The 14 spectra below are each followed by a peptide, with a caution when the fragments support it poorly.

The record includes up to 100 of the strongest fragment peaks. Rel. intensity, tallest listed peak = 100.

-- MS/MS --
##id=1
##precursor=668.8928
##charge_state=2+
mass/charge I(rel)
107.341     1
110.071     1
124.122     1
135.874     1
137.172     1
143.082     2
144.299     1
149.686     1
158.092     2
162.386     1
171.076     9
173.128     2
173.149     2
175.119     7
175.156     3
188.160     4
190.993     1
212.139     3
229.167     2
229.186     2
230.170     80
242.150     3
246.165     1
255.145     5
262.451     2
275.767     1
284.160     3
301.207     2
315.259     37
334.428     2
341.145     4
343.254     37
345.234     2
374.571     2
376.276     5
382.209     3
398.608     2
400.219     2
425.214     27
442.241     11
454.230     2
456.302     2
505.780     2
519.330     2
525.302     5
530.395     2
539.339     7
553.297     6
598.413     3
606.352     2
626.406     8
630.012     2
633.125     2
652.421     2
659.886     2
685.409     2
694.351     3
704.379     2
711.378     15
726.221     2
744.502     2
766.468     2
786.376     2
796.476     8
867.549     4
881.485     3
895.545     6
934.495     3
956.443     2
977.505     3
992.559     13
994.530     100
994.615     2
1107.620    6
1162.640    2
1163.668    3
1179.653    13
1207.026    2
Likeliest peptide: [TMT6plex]-IP[Oxidation]GLP[Oxidation]GVP[Oxidation]GPR (75%)
Neutral mass: 1335.771 Da
Fragment ions: int(P[Oxidation]G-CO) (143.082), y1-NH3 (158.092), int(P[Oxidation]G) (171.076), y1 (175.119), tag ion (230.170), y2-NH3 (255.145), int(P[Oxidation]GL) (284.160), a1 (315.259), b1 (343.254), y4-NH3 (425.214), y4 (442.241), int(P[Oxidation]GLP[Oxidation]G) (454.230), b2 (456.302), int(P[Oxidation]GLP[Oxidation]GV) (553.297), a4 (598.413), b4 (626.406), prec-H2O^2 (659.886), y7-NH3 (694.351), y7 (711.378), b6 (796.476), a7 (867.549), y9 (881.485), b7 (895.545), y10-NH3 (977.505), y10 (994.530)

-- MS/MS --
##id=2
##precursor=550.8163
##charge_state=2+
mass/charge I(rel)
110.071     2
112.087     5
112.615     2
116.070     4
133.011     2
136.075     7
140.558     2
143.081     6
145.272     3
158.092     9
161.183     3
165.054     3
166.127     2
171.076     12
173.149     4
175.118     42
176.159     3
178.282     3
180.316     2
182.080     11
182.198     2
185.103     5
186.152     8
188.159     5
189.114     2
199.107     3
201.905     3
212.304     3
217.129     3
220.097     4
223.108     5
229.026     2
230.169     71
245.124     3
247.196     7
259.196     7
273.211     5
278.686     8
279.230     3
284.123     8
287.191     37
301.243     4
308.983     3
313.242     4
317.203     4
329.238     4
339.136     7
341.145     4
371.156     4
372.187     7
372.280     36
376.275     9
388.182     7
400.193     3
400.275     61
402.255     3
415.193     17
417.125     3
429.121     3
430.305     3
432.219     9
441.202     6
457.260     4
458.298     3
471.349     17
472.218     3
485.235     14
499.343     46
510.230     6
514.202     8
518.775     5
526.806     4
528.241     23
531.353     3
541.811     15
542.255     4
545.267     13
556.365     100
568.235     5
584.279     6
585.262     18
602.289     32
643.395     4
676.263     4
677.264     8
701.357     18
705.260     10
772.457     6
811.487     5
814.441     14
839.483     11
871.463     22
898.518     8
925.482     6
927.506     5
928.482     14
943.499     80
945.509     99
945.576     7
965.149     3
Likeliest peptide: [TMT6plex]-GLVGP[Oxidation]P[Oxidation]GSR (75%)
Neutral mass: 1099.618 Da
Fragment ions: imm(R-NH3) (112.087), int(GP[Oxidation]-CO) (143.081), y1-NH3 (158.092), int(GP[Oxidation]) (171.076), y1 (175.118), tag ion (230.169), y2-NH3 (245.124), a1 (259.196), int(GP[Oxidation]P[Oxidation]) (284.123), b1 (287.191), int(GP[Oxidation]P[Oxidation]G) (341.145), int(P[Oxidation]P[Oxidation]GS) (371.156), a2 (372.280), b2 (400.275), y4-NH3 (415.193), y4 (432.219), a3 (471.349), b3 (499.343), y5-NH3 (528.241), prec-H2O^2 (541.811), y5 (545.267), b4 (556.365), y6-H2O (584.279), y6-NH3 (585.262), y6 (602.289), y7 (701.357), a7 (811.487), y8 (814.441), b7 (839.483)

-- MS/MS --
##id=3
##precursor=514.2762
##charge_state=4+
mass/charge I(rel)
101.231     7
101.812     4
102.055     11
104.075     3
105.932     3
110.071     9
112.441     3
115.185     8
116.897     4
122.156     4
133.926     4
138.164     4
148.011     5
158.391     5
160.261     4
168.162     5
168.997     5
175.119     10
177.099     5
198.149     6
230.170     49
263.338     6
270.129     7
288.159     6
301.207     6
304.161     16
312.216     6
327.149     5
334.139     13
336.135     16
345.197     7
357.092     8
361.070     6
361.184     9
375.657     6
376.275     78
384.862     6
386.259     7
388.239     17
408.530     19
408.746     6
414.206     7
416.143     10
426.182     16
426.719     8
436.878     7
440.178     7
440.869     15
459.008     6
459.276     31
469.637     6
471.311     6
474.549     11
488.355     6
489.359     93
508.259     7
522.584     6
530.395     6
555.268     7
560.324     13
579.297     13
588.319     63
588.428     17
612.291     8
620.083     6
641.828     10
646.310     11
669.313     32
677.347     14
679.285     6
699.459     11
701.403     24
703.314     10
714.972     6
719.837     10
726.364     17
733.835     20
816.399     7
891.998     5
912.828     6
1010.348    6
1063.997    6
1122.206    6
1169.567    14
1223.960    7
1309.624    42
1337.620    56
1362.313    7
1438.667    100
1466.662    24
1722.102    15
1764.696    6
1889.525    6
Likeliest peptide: [TMT6plex]-ASAELALGENNEVLK[TMT6plex] with a calcium ion in place of two protons (+37.947 Da) (unlocalised) (90%)
Neutral mass: 2053.076 Da
Fragment ions: imm(E) (102.055), tag ion (230.170), b1 (301.207), y1 (376.275), b2 (388.239), b3 (459.276), y2 (489.359), a4 (560.324), b4 (588.319), y3 (588.428), y9^2 (641.828), y10^2 (677.347), y4-H2O (699.459), b5 (701.403), y8 (1169.567), a11 (1309.624), b11 (1337.620), a12 (1438.667), b12 (1466.662)

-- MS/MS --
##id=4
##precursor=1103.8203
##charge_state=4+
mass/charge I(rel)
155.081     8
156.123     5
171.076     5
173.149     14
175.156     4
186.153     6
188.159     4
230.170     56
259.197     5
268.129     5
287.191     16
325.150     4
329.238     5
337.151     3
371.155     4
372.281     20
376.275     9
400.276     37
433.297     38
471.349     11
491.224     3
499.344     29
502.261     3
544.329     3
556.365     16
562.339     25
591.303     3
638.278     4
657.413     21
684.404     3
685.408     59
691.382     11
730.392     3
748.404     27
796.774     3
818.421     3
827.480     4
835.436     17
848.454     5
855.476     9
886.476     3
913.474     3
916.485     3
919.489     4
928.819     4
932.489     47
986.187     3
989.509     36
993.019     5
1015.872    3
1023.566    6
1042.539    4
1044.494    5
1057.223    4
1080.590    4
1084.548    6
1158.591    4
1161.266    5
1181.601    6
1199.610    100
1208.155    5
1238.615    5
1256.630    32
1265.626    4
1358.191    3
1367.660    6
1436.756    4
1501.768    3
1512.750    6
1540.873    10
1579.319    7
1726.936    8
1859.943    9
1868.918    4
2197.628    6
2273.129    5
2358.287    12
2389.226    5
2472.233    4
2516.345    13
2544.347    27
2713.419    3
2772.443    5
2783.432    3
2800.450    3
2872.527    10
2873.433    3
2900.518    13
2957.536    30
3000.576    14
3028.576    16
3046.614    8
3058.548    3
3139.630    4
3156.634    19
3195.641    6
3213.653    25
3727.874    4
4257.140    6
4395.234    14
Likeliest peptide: unassigned
Neutral mass: 4411.252 Da

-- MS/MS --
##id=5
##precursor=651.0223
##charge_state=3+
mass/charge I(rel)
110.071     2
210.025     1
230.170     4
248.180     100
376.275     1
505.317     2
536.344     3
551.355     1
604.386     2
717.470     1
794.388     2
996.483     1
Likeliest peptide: [TMT6plex]-QTYGDTTHTLVEK[TMT6plex] (90%)
Modified residues: a TMT 6/10/11-plex tag on the N-terminus and a TMT 6/10/11-plex tag on K13 | Neutral mass: 1950.045 Da
Fragment ions: imm(H) (110.071), tag ion (230.170), y1 (376.275), y2 (505.317), y3 (604.386), y4 (717.470), b5 (794.388), b7 (996.483)

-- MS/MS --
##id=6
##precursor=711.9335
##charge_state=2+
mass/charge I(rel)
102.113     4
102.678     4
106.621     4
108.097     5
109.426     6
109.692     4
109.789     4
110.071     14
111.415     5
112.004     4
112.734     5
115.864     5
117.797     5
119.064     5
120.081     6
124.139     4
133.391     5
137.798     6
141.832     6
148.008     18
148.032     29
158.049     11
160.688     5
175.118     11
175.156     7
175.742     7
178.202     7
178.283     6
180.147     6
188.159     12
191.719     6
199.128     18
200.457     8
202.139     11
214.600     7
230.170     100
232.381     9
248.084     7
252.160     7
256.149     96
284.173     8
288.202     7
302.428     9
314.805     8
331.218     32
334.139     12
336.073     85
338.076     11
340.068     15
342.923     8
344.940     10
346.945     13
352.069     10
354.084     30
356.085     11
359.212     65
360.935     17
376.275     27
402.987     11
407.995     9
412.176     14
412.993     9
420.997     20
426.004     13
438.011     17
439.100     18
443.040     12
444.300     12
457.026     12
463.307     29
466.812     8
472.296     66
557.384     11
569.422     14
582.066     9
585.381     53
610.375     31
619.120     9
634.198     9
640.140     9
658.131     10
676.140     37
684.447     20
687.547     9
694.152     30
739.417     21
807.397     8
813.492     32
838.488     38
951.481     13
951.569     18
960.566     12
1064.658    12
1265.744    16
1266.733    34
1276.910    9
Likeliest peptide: [TMT6plex]-ELIVEFSK[TMT6plex] (99%)
Modified residues: a TMT 6/10/11-plex tag on the N-terminus and a TMT 6/10/11-plex tag on K8 | Neutral mass: 1421.852 Da
Fragment ions: imm(F) (120.081), tag ion (230.170), a1 (331.218), b1 (359.212), y1 (376.275), a2 (444.300), y2 (463.307), b2 (472.296), a3 (557.384), b3 (585.381), y3 (610.375), b4 (684.447), y4 (739.417), b5 (813.492), y5 (838.488), y6 (951.569), b6 (960.566), y7 (1064.658)

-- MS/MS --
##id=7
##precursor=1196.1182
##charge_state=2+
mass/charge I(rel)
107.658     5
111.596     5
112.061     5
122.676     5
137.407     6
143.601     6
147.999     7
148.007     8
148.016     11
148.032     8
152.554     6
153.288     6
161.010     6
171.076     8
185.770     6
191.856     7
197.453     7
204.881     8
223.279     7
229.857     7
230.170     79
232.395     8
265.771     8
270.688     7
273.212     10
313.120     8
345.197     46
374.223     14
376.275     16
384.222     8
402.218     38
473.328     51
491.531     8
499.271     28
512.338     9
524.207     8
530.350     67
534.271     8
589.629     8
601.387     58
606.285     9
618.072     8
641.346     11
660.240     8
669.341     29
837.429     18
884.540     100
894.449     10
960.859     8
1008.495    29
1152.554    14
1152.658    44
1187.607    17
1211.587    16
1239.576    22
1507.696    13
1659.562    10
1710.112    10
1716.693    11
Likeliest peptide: [TMT6plex]-DGPP[Oxidation]GPAGNSGSPGNP[Oxidation]GIAGPK[TMT6plex] (75%)
Neutral mass: 2390.222 Da
Fragment ions: int(P[Oxidation]G) (171.076), tag ion (230.170), b1 (345.197), a2 (374.223), y1 (376.275), b2 (402.218), y2 (473.328), b3 (499.271), y3-H2O (512.338), y3 (530.350), y4 (601.387), a5 (641.346), b5 (669.341), b7 (837.429), y7 (884.540), b8 (894.449), b9 (1008.495), b11 (1152.554), y10 (1152.658), prec-NH3^2 (1187.607), a12 (1211.587), b12 (1239.576), b15 (1507.696)

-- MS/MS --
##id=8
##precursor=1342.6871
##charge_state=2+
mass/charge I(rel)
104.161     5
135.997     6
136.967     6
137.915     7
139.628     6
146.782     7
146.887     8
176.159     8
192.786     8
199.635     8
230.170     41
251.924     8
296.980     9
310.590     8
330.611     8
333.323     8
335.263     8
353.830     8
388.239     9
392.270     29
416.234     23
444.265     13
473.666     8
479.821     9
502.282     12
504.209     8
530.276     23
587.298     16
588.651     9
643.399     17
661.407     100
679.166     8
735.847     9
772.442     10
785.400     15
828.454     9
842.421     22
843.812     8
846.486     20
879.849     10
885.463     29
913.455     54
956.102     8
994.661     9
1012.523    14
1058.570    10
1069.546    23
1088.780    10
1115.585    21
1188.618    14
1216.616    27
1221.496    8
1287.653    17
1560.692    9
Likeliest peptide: no reliable match
Neutral mass: 2683.360 Da

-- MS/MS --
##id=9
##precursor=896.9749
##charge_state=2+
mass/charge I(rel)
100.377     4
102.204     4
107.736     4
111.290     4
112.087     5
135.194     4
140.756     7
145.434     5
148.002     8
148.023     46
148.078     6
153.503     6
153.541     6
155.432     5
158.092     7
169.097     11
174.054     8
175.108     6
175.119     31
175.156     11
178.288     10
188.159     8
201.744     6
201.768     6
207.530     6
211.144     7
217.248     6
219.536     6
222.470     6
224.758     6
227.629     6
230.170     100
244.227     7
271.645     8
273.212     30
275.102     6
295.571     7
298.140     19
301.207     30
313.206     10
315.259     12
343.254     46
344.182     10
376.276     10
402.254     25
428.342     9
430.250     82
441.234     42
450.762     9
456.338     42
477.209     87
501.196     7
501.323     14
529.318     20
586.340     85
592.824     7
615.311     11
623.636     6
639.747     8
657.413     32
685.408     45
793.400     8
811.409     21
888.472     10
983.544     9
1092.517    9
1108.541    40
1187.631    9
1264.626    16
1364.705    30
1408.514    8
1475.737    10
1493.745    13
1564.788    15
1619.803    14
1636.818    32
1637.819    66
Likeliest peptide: [TMT6plex]-AEVGVPAEFGIW[Dioxidation]TR (85%)
Modified residues: a TMT 6/10/11-plex tag on the N-terminus and dioxidation on W12 | Neutral mass: 1791.935 Da
Fragment ions: imm(R-NH3) (112.087), y1-NH3 (158.092), int(PA) (169.097), y1 (175.119), tag ion (230.170), a1 (273.212), int(PAE) (298.140), b1 (301.207), a2 (402.254), b2 (430.250), y3-NH3 (477.209), a3 (501.323), b3 (529.318), b4 (586.340), int(PAEFGI) (615.311), a5 (657.413), b5 (685.408), y6-H2O (793.400), y6 (811.409), y9 (1108.541), y11 (1264.626)

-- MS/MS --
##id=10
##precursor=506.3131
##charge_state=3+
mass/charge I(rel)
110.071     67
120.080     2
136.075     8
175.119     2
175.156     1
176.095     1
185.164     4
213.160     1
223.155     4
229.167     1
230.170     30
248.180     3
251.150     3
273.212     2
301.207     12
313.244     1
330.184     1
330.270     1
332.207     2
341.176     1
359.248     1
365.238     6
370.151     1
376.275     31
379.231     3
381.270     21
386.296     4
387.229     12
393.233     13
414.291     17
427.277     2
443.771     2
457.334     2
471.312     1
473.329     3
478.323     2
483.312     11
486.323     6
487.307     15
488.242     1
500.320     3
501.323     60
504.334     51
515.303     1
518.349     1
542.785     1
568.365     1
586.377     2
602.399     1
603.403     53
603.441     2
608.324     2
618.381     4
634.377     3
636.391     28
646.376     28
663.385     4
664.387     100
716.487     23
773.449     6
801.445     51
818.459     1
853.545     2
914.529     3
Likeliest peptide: [TMT6plex]-AISYHLVQK[TMT6plex] (99%)
Modified residues: a TMT 6/10/11-plex tag on the N-terminus and a TMT 6/10/11-plex tag on K9 | Neutral mass: 1515.917 Da
Fragment ions: imm(H) (110.071), imm(Y) (136.075), int(LV-CO) (185.164), int(LV) (213.160), int(HL-CO) (223.155), tag ion (230.170), int(HL) (251.150), a1 (273.212), b1 (301.207), y1-NH3 (359.248), y1 (376.275), a2 (386.296), b2 (414.291), y5^2 (427.277), a3 (473.329), b3-H2O (483.312), y2-H2O (486.323), y2-NH3 (487.307), b3 (501.323), y2 (504.334), y3-NH3 (586.377), y3 (603.403), a4 (636.391), b4-H2O (646.376), b4 (664.387), y4 (716.487), a5 (773.449), b5 (801.445), y5 (853.545), b6 (914.529)

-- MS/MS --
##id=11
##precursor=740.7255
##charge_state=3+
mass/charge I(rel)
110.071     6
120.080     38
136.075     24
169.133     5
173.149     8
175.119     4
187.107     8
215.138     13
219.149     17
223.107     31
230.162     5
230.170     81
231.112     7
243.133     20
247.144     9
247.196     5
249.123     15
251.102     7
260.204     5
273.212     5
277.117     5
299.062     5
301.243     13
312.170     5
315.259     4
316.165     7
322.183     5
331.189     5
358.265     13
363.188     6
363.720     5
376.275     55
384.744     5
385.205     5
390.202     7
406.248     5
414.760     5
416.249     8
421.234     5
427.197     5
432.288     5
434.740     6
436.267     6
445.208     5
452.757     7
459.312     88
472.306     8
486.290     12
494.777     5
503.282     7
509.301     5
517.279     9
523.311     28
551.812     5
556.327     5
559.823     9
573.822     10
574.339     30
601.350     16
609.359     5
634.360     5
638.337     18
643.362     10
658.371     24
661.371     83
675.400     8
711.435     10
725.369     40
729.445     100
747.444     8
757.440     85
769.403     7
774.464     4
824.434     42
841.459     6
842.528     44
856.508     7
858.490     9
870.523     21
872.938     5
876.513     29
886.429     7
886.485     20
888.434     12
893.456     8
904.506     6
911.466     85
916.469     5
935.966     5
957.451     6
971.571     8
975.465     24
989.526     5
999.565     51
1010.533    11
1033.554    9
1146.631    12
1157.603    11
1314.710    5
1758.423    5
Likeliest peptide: K[TMT6plex]NEGVIEFVSYSDM[Oxidation]K[TMT6plex] (99%)
Modified residues: a TMT 6/10/11-plex tag on K1, oxidation on M14 and a TMT 6/10/11-plex tag on K15 | Neutral mass: 2219.155 Da
Fragment ions: imm(F) (120.080), imm(Y) (136.075), tag ion (230.170), y4-CH4SO^2 (331.189), y1-H2O (358.265), y4^2 (363.188), y1 (376.275), int(IEF) (390.202), y2-CH4SO (459.312), b2 (472.306), y2 (523.311), b8^2 (573.822), y3-CH4SO (574.339), b3 (601.350), y3 (638.337), b4 (658.371), y4-CH4SO (661.371), y4 (725.369), a5 (729.445), b5 (757.440), y5-CH4SO (824.434), a6 (842.528), b6 (870.523), y5 (888.434), y6-CH4SO (911.466), y6-H2O (957.451), a7 (971.571), y6 (975.465), b7 (999.565), y7-CH4SO (1010.533), b8 (1146.631), y8-CH4SO (1157.603)

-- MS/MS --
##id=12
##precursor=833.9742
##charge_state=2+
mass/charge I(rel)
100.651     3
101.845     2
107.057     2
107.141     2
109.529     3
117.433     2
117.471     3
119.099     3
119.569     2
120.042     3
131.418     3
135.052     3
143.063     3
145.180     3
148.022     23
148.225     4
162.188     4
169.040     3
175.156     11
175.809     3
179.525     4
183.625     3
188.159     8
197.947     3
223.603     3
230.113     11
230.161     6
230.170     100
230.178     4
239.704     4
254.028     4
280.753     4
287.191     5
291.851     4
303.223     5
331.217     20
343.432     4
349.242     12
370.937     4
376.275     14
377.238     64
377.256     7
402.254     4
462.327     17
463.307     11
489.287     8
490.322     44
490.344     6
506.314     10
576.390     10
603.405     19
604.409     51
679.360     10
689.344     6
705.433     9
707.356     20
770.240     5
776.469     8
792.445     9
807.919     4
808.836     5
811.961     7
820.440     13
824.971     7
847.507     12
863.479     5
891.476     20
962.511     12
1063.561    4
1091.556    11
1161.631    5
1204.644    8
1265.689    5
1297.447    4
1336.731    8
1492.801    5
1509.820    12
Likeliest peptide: [TMT6plex]-TASW[Dioxidation]LAAELSK[TMT6plex] (90%)
Modified residues: a TMT 6/10/11-plex tag on the N-terminus, dioxidation on W4 and a TMT 6/10/11-plex tag on K11 | Neutral mass: 1665.934 Da
Fragment ions: tag ion (230.170), a1 (303.223), b1 (331.217), y1 (376.275), b2 (402.254), y2 (463.307), b3 (489.287), y3 (576.390), a4 (679.360), b4-H2O (689.344), y4 (705.433), b4 (707.356), y5 (776.469), a5 (792.445), b5 (820.440), prec-H2O^2 (824.971), y6 (847.507), a6 (863.479), b6 (891.476), b7 (962.511), a8 (1063.561), b8 (1091.556), y8-NH3 (1161.631), b9 (1204.644), y9 (1265.689), y10 (1336.731)

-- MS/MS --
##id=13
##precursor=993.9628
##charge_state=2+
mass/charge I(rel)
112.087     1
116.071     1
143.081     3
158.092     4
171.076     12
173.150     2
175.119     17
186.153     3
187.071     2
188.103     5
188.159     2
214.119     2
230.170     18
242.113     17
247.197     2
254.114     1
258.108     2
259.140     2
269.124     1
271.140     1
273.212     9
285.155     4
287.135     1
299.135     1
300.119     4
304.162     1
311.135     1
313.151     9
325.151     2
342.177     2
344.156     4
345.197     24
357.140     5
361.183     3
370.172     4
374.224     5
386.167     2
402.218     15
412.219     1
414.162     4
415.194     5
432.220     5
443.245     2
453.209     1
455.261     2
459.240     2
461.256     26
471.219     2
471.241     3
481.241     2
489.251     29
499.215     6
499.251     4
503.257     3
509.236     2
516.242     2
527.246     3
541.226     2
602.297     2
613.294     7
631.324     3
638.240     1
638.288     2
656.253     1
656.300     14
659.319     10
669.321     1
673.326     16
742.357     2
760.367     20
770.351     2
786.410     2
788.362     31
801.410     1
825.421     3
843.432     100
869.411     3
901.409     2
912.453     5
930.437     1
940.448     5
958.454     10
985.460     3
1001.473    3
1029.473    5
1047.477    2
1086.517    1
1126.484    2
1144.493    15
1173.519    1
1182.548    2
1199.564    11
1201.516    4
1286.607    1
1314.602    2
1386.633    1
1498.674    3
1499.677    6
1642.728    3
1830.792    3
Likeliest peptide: [TMT6plex]-GDTGAQGLP[Oxidation]GP[Oxidation]P[Oxidation]GEDGER (35%)
Neutral mass: 1985.911 Da
Fragment ions: imm(R-NH3) (112.087), y1-NH3 (158.092), y1 (175.119), tag ion (230.170), y2-NH3 (287.135), y2 (304.162), y3-NH3 (344.156), y3 (361.183), a2 (374.224), b2 (402.218), b5 (631.324), b6-NH3 (742.357)

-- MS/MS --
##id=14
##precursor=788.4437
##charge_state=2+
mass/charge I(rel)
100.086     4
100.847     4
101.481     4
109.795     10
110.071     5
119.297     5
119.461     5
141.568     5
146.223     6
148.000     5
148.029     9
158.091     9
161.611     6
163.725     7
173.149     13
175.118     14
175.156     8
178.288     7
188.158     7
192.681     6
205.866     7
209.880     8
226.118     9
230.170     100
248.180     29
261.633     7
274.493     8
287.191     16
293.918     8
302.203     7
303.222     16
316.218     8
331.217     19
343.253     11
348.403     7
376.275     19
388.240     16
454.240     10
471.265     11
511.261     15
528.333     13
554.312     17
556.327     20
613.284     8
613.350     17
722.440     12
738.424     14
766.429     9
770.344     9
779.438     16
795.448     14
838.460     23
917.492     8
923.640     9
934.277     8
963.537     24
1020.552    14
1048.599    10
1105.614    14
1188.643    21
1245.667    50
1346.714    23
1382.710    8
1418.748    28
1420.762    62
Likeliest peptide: [TMT6plex]-TGPAGPAGPIGPAGAR (99%)
Modified residues: a TMT 6/10/11-plex tag on the N-terminus | Neutral mass: 1574.873 Da
Fragment ions: y1-NH3 (158.091), y1 (175.118), int(GPA) (226.118), tag ion (230.170), a1 (303.222), b1 (331.217), b2 (388.240), y5-NH3 (454.240), y5 (471.265), y6-NH3 (511.261), a4 (528.333), b4 (556.327), b5 (613.350), y8 (738.424), prec-H2O^2 (779.438), y9 (795.448), b8 (838.460), b9-H2O (917.492), y11 (963.537), y12 (1020.552), b10 (1048.599), b11 (1105.614), y14 (1188.643), y15 (1245.667)

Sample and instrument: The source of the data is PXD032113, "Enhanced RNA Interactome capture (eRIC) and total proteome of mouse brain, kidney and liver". The sample derives from Mus musculus. Proteins were digested with trypsin. Mass spectrometer used: Orbitrap Fusion Lumos.